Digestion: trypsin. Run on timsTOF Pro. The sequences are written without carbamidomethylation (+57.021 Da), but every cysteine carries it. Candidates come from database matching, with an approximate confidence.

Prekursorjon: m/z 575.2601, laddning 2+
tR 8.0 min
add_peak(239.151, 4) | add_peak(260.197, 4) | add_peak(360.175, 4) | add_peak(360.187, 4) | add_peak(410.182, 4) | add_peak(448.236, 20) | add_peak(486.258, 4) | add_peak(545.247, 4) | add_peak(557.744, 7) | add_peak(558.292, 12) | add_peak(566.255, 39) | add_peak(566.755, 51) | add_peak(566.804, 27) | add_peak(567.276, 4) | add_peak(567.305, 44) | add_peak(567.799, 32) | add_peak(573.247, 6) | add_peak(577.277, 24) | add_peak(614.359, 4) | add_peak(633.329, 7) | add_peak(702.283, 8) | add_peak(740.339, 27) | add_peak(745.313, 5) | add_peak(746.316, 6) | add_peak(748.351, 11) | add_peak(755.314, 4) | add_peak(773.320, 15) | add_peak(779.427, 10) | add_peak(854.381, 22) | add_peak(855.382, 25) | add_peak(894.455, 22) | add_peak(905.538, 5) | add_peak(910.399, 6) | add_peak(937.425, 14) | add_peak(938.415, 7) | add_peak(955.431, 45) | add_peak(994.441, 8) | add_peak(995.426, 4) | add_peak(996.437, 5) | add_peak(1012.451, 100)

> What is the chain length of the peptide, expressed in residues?
Length: 10 residues.

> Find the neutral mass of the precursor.
The m/z less the proton mass (1.00728), all multiplied by 2, is 1148.506 Da.

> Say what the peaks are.
448.24 = y4; 577.28 = y5 +E; 740.34 = y6 +Y; 854.38 = y7 +N; 955.43 = y8 +T; 1012.45 = y9 +G; 410.18 = b4; 573.25 = b5 +Y; 702.28 = b6 +E; 773.32 = b7 +A; 937.43 = y8-18; 994.44 = y9-18; 995.43 = y9-17; 755.31 = b7-18; 545.25 = a5; 566.26 = precursor-18(2+); 566.76 = precursor-18(2+) isotope

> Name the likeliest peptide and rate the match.
HGTNYEAMAR - 0.99

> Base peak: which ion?
m/z 1012.451: y9, the last 9 residues (GTNYEAMAR), charge 1+.